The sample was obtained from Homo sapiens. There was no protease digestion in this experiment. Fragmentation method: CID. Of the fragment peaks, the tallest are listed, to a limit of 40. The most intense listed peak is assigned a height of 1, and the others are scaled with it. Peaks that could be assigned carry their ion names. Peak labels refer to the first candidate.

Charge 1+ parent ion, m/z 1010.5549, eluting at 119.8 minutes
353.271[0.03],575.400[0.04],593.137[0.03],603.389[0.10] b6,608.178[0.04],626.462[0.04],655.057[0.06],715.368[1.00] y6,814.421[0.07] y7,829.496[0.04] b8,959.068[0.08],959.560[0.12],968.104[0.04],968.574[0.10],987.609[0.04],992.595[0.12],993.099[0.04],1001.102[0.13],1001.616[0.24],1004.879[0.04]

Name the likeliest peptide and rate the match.
1. VPVPPLPEY - 0.98

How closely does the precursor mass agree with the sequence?
Error -0.8 ppm vs. calculated m/z 1010.5557.